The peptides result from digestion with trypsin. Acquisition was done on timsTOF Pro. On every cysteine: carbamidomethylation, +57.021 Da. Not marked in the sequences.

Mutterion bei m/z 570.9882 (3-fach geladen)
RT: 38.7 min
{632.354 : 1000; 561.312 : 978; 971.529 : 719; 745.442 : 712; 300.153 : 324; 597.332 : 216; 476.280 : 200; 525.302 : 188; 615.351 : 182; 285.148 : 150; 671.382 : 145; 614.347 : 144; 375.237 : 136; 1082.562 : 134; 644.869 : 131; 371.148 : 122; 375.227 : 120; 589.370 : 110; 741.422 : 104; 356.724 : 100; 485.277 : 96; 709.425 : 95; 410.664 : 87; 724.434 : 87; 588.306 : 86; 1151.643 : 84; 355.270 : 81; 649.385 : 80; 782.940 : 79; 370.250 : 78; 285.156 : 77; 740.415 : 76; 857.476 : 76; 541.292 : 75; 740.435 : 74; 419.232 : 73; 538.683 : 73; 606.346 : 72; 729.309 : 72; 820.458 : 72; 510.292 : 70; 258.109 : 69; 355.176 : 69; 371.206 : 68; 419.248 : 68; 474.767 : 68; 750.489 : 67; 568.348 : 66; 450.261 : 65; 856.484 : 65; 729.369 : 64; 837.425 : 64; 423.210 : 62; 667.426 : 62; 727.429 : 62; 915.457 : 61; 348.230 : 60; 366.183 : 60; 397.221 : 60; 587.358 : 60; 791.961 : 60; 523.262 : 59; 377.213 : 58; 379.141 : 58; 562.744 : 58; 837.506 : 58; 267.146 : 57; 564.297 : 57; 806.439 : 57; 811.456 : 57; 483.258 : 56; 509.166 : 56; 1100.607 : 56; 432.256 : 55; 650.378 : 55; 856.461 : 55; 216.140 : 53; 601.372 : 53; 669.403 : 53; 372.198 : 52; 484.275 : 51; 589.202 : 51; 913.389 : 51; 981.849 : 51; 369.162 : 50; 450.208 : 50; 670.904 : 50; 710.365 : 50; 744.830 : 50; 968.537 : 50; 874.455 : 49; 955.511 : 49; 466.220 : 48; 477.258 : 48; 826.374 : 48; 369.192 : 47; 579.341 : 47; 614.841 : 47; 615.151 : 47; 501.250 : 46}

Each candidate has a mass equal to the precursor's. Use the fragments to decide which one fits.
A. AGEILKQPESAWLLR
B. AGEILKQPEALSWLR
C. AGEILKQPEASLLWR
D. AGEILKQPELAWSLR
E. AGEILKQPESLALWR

D = AGEILKQPELAWSLR.

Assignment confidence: 0.99
Labelled peaks: 632.35 y5, 561.31 y4, 971.53 y8, 745.44 y6, 300.15 int GEI, 614.35 y10 2+, 375.24 y3, 1082.56 y9-NH3, 355.27 int ILK, 782.94 y13-H2O 2+, 541.29 y9-H2O 2+, 740.44 b7, 820.46 y14 2+, 258.11 b3, 371.21 int LAW, 419.25 b8 2+, 474.77 b9-H2O 2+, 727.43 y12 2+, 791.96 y13 2+, 811.46 y14-H2O 2+, 483.26 int KQPE, 856.46 y7-H2O, 484.28 b5, 477.26 y8-H2O 2+